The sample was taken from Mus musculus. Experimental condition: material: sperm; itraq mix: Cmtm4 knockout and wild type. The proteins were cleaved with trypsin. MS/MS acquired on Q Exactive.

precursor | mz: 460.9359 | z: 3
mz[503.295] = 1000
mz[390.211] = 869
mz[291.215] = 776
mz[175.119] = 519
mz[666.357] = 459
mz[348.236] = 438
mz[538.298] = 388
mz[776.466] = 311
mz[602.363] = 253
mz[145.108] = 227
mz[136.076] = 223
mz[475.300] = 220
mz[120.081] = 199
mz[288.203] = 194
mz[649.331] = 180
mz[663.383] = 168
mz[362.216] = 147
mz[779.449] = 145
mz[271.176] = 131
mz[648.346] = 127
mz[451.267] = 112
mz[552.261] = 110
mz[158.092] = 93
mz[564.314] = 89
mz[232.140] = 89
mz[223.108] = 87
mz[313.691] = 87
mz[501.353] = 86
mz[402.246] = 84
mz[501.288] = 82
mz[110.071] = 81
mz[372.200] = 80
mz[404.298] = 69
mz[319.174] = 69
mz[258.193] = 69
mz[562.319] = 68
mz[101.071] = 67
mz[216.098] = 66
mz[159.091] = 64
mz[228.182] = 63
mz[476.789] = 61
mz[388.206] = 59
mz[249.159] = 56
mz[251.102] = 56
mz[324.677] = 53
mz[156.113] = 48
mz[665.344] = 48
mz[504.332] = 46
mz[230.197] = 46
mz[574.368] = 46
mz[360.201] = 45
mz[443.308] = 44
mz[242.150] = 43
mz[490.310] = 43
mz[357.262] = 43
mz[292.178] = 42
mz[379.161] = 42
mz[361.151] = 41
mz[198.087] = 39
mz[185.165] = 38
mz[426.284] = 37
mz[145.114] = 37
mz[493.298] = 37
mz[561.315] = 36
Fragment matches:
| m/z | ion |
|---|---|
| 175.12 | y1 |
| 288.20 | y2 |
| 451.27 | y3 |
| 538.30 | y4 |
| 666.36 | y5 |
| 779.45 | y6 |
| 232.14 | b1 |
| 319.17 | b2 |
| 390.21 | b3 |
| 503.30 | b4 |
| 602.36 | b5 |
| 158.09 | y1-NH3 |
| 271.18 | y2-NH3 |
| 648.35 | y5-H2O |
| 649.33 | y5-NH3 |
| 324.68 | y5-H2O 2+ |
| 372.20 | b3-H2O |
| 362.22 | a3 |
| 475.30 | a4 |
| 574.37 | a5 |
| 198.09 | int. QS-H2O |
| 216.10 | int. QS |
| 223.11 | int. SY-CO |
| 242.15 | int. IQ |
| 251.10 | int. SY |
| 361.15 | int. QSY-H2O |
| 379.16 | int. QSY |
| 101.07 | imm. Q |
| 136.08 | imm. Y |
| 145.11 | tag ion |
Peptide matches:
1. (+144.10)-SSALVIQSYIR | secure
Modified residues: an iTRAQ 4-plex tag on the N-terminus | Explained intensity: 63% | Bond coverage: 10 of 10 | Protein's organism: Mus musculus | Order not shown by the fragments: none